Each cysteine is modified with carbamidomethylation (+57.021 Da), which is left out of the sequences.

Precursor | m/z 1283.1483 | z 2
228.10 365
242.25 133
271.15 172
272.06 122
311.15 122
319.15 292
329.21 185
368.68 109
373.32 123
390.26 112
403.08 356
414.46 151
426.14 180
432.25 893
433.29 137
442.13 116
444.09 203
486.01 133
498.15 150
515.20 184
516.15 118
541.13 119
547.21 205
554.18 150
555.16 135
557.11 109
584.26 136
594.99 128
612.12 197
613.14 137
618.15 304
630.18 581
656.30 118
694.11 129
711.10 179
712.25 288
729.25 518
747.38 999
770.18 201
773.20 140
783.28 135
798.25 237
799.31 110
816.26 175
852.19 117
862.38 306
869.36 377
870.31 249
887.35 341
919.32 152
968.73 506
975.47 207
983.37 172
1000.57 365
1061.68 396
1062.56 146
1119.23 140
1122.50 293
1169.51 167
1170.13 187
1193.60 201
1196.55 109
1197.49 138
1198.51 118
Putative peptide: NLTDADVSALKPFAFIDEADISGR (confidence 99%)
Modified residues: none | Calculated monoisotopic mass: 2564.2758 Da | Mass error: +2.4 ppm | Explained intensity: 66% | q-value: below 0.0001 | From protein: Aminomethyltransferase (gcvT, P54378) | Measured neutral mass: 2564.282 Da | Residues whose order the peaks leave open: N1-L2, K11-F13, S22-R24
Interpreted peaks: 228.10 b2+, 311.15 b3-H2O+, 319.15 y3+, 329.21 b3+, 426.14 b4-H2O+, 432.25 y4+, 433.29 y4+ iso1, 444.09 b4+, 498.15 b5-NH3+, 515.20 b5+, 547.21 y5+, 618.15 y6+, 630.18 b6+, 712.25 b7-NH3+, 729.25 b7+, 747.38 y7+, 798.25 b8-H2O+, 816.26 b8+, 862.38 y8+, 869.36 b9-H2O+, 887.35 b9+, 968.73 y18++, 975.47 y9+, 983.37 b10-NH3+, 1000.57 b10+, 1061.68 y20++, 1119.23 y21++, 1122.50 y10+, 1169.51 y22++, 1193.60 y11+

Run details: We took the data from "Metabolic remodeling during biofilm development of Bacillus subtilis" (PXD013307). The sample originates from Bacillus subtilis subsp. subtilis NCIB 3610 = ATCC 6051 = DSM 10. Recorded for this sample: strain: NCIB 3610; material: pellicle biofilm cells; time: 32 h. The protease here was trypsin. Tandem mass spectra were obtained by HCD. The fragment scans are low resolution (about ±0.5 m/z).